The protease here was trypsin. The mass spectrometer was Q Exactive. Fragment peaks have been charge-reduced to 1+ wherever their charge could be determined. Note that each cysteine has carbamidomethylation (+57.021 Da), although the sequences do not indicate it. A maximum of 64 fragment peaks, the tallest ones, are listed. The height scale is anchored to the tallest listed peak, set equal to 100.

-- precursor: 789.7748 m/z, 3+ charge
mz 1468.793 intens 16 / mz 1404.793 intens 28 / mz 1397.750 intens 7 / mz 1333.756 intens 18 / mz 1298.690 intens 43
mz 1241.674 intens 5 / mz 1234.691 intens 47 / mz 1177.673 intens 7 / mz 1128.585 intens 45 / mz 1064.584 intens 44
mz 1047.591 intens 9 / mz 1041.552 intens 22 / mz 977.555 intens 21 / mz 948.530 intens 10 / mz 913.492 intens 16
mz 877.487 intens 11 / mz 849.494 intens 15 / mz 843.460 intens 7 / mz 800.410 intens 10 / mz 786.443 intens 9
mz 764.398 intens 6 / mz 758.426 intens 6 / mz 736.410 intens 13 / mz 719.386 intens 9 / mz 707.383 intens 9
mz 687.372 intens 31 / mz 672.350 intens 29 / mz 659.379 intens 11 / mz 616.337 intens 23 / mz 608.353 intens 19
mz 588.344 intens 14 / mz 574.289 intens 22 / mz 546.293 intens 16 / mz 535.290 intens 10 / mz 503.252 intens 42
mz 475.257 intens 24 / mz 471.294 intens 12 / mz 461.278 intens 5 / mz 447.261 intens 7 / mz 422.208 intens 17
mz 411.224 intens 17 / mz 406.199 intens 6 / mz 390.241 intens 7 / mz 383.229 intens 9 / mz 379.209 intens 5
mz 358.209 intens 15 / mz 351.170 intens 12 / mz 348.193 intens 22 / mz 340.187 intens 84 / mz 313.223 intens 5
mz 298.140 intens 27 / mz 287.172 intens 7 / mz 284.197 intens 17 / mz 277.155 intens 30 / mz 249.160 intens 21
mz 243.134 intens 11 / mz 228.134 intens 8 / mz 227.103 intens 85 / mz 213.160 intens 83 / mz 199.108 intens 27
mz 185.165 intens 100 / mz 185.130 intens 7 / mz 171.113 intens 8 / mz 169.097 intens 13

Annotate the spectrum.
185.165,a2
213.160,b2
228.134,int(AVG)
284.197,b3
287.172,y3-CH4SO
298.140,int(APE)
340.187,int(PEL)
348.193,int(YIA)
351.170,y3
358.209,y4-CH4SO
379.209,int(IQH)
390.241,int(LYI)
406.199,int(ELY)
411.224,int(APEL)
422.208,y4
447.261,int(YIAV)
461.278,int(LYIA)
471.294,y5-CH4SO
503.252,int(PELY)
535.290,y5
608.353,y6-CH4SO
616.337,int(PELYI)
672.350,y6
687.372,int(PELYIA)
736.410,y7-CH4SO
786.443,b7
800.410,y7
849.494,y8-CH4SO
913.492,y8
977.555,y10-CH4SO
1041.552,y10
1064.584,y11-CH4SO
1128.585,y11
1177.673,y12-CH4SO
1234.691,y13-CH4SO
1241.674,y12
1298.690,y13
1333.756,y14-CH4SO
1397.750,y14
1404.793,y15-CH4SO
1468.793,y15

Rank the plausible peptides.
IVAPELYIAVGISGAIQHLAGM[Oxidation]K, confident, 99%

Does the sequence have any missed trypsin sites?
No missed cleavages.

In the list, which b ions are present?
b2, b3 and b7.